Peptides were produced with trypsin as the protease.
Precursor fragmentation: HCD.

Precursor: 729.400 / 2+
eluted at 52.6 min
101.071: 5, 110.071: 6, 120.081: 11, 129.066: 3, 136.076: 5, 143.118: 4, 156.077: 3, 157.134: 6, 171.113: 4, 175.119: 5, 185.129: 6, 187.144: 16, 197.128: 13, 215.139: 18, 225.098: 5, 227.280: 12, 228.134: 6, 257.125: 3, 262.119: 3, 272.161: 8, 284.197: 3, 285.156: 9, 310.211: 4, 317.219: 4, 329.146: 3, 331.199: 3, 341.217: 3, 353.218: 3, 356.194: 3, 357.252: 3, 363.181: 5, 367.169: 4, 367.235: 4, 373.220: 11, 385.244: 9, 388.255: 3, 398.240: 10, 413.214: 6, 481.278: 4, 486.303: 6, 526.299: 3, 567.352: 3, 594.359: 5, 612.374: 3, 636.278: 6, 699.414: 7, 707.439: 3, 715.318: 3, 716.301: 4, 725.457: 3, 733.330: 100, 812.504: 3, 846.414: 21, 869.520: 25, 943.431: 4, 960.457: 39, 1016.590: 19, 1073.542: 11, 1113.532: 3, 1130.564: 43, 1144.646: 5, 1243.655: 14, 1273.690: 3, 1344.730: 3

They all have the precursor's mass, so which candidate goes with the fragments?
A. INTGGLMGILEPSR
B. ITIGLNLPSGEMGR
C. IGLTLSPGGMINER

Pick B, ITIGLNLPSGEMGR. Counting the matched b and y ions gives 2 for A, 14 for B and 6 for C.

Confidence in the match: good, 90%
Fragment assignments: {"175.119": "y1", "363.181": "y3", "636.278": "y6", "733.330": "y7", "367.169": "y7++", "846.414": "y8", "960.457": "y9", "1073.542": "y10", "1130.564": "y11", "1243.655": "y12", "215.139": "b2", "385.244": "b4", "612.374": "b6", "725.457": "b7", "715.318": "y7-H2O", "716.301": "y7-NH3", "943.431": "y9-NH3", "1113.532": "y11-NH3", "197.128": "b2-H2O", "310.211": "b3-H2O", "367.235": "b4-H2O", "594.359": "b6-H2O", "707.439": "b7-H2O", "187.144": "a2", "357.252": "a4", "143.118": "internal-IG-CO", "171.113": "internal-IG", "228.134": "internal-LN", "272.161": "internal-TIG", "284.197": "internal-IGL", "285.156": "internal-GLN", "341.217": "internal-LNL", "398.240": "internal-IGLN"}